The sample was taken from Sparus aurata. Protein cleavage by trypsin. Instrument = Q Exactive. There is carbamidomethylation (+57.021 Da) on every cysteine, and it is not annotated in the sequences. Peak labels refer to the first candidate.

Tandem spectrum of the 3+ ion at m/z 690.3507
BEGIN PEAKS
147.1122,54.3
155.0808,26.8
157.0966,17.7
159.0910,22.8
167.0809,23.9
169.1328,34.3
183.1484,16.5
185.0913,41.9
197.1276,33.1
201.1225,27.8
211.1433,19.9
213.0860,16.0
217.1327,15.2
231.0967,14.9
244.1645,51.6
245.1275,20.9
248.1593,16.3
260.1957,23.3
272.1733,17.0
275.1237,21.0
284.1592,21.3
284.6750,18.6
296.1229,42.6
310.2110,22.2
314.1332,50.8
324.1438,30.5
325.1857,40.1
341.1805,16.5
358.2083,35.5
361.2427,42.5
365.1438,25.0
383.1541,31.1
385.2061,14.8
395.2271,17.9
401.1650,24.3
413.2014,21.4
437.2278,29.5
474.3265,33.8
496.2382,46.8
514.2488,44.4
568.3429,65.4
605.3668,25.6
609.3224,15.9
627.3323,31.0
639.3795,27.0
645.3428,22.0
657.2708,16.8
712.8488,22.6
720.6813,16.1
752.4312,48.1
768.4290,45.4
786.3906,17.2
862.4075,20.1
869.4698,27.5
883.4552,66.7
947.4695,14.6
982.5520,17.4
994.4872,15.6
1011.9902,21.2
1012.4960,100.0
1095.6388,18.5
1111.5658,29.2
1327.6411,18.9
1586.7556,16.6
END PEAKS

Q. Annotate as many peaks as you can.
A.
- 147.11: y1
- 213.09: b2-H2O
- 231.10: b2
- 260.20: y2
- 314.13: b3-H2O
- 361.24: y3
- 401.17: b4-H2O
- 413.20: internal-PSEV
- 474.33: y4
- 514.25: b5-H2O
- 605.37: y5
- 627.33: b6-H2O
- 645.34: b6
- 657.27: internal-PSEVED
- 712.85: y12++
- 768.43: y6
- 883.46: y7
- 994.49: y8-H2O
- 1012.50: y8
- 1111.57: y9
- 1327.64: y11

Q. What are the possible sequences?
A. ETTSLLPSEVEDYMLTLK
Est. probability: 99%
Apparently also in the isolation window: IWHHTFYNELRVAPEEHPVLLTEAPLNPK, charge 5, m/z 690.97; its peaks: y2 244.16, y3 358.21, b3 437.23, y5 568.34, y6 639.38, y8 869.47, y9 982.55, y10 1095.64